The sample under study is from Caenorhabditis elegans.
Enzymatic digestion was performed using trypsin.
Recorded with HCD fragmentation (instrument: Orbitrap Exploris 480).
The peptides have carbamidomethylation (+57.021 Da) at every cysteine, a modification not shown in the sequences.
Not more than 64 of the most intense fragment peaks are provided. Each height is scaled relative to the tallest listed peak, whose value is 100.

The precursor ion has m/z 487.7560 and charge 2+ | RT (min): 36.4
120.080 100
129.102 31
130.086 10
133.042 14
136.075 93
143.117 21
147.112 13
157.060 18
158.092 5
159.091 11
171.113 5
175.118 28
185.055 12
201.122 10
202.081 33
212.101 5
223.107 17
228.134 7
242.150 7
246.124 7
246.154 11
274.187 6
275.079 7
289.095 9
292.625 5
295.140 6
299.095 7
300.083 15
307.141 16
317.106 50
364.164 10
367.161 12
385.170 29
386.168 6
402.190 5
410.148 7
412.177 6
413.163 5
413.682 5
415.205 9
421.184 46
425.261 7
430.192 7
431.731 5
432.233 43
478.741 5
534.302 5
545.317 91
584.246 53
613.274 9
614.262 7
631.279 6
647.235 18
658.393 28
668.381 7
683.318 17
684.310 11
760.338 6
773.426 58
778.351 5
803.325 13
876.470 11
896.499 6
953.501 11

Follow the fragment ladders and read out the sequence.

From precursor m/z 487.7560 and charge 2+, the neutral mass comes to 973.497 Da.

y-ion series, C-terminus onward, starting at 19.018 (water plus a proton):
y1 175.118: +156.100 = R
y2 246.154: +71.036 = A
y3 432.233: +186.079 = W
y4 545.317: +113.084 = L/I
y6 773.426: +228.109 = a gap consistent with D + L/I, or E + V, or M + P
From the last y ion to the whole peptide (MH+): 201.08 = a gap consistent with N + S

b ladder (N-terminus first), start = proton (1.007):
b2 202.081: +201.074 = a gap consistent with N + S
b3 317.106: +115.025 = D
b4 430.192: +113.086 = L/I

Combined: [201.074]DLLWAR. These steps give only the mass of each gap. Leu and Ile weigh the same, so both are written L.

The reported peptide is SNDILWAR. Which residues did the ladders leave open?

201.074: SN, 201.075 by calculation
Peptide mass: 973.498 Da (calculated).

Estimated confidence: almost certain
Interpreted peaks:
158.09  y(1)-NH3
159.09  W immonium
175.12  y(1)
185.06  b(2)-NH3
202.08  b(2)
246.15  y(2)
299.10  b(3)-H2O
300.08  b(3)-NH3
317.11  b(3)
412.18  b(4)-H2O
413.16  b(4)-NH3
415.21  y(3)-NH3
430.19  b(4)
432.23  y(3)
545.32  y(4)
773.43  y(6)